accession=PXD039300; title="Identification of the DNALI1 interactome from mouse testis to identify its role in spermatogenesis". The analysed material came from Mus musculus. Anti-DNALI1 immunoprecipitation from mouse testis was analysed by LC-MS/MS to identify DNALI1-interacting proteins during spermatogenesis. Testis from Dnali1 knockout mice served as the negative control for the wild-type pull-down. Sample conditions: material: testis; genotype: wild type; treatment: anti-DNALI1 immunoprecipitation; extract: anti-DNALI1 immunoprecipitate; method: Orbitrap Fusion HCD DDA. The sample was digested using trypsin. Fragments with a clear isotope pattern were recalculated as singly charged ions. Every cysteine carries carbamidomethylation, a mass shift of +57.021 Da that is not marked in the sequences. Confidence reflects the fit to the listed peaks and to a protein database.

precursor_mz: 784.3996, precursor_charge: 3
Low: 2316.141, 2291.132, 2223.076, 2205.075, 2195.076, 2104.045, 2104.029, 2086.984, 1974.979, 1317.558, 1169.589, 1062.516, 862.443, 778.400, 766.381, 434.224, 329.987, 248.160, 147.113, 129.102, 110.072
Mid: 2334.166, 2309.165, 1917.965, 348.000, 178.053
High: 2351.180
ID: RPFRPRPPQQPTTEGGDGETK (confidence 90%)
Backbone bonds with an ion: 5 of 20
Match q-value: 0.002
Protein match: Y-box-binding protein 2 (Ybx2, Q9Z2C8)
Protein's organism: Mus musculus
Identified fragments: 2351.180 [p], 1917.965 [b(17)], 434.224 [y(4)], 248.160 [y(2)], 778.400 [p-18^3], 2205.075 [b(20)], 2104.029 [b(19)], 129.102 [y(1)-18], 147.113 [y(1)], 2195.076 [y(20)], 2086.984 [b(19)-17], 1974.979 [b(18)]